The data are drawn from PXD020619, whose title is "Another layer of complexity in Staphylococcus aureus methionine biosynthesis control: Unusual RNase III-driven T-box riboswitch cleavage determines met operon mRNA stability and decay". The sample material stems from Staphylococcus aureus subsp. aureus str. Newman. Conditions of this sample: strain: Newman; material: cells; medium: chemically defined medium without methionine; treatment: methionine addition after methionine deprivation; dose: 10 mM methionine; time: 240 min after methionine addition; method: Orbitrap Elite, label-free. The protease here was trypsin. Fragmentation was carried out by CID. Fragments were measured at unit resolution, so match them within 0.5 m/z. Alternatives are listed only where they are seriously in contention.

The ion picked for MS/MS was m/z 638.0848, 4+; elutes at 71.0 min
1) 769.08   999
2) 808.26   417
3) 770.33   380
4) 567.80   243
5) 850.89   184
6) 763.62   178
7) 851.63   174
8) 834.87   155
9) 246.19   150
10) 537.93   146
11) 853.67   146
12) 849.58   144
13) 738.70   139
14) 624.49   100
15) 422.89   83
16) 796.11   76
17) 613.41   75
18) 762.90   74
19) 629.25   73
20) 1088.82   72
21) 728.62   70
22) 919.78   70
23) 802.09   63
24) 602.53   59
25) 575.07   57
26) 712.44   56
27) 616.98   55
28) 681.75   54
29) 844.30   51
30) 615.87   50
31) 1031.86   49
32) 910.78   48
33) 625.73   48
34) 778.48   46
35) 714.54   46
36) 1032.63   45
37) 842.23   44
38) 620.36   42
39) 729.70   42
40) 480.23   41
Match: KLIEEVHPSDVIDDDNKLQDVK, probability 99%
Formula: C110H181N29O40 | Explained intensity: 59% | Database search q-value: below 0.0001 | Measured neutral mass: 2548.310 Da | Order not shown by the fragments: K1-L2, I3-E5, P8-D10, I12-D13, N16-K17, L18-D20, V21-K22
Fragment annotation: y2 = 246.19, y5 = 602.53, y7^2+ = 422.89, y9^2+ = 537.93, y15^2+ = 850.89, y15^3+ = 567.80, y16^2+ = 919.78, y20^3+ = 770.33, b5 = 613.41, b7 = 849.58, b10^2+ = 575.07, b11^2+ = 624.49, b13^2+ = 738.70, b15^2+ = 853.67, b20^3+ = 769.08